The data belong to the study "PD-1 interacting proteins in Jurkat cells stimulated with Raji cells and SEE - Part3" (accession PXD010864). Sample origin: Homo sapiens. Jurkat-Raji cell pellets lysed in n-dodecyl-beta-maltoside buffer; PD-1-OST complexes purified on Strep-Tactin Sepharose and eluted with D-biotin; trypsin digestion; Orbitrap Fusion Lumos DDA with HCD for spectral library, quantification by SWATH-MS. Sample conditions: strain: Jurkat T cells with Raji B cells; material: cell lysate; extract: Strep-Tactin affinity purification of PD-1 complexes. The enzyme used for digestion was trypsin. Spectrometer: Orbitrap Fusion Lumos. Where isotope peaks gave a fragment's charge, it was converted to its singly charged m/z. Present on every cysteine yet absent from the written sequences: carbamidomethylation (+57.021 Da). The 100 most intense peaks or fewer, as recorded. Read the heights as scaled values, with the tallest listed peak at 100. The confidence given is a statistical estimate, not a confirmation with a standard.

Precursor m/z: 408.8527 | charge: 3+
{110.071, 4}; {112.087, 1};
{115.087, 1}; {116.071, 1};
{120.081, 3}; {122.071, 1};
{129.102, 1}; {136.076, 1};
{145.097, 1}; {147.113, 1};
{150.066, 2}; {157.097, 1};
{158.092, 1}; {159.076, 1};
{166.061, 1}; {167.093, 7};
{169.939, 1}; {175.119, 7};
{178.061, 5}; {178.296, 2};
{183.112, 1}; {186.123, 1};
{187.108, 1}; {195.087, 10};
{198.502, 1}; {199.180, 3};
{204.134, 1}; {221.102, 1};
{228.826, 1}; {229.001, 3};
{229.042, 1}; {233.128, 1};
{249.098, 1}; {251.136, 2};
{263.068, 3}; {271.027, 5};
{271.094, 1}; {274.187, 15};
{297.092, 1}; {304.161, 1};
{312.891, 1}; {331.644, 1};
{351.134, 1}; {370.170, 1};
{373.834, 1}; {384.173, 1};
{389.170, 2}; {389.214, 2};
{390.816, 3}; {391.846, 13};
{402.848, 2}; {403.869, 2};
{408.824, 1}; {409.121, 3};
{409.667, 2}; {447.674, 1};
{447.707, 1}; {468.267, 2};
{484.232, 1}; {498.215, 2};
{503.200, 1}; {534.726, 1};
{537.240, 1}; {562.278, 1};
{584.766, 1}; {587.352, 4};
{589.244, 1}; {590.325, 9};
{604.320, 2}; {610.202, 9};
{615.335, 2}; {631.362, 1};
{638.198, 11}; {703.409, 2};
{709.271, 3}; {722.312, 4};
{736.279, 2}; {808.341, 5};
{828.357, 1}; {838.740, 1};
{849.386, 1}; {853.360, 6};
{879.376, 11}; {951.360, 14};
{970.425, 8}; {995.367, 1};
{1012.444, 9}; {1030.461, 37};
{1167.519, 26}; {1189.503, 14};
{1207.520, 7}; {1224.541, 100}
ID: unassigned
Measured neutral mass: 1223.536 Da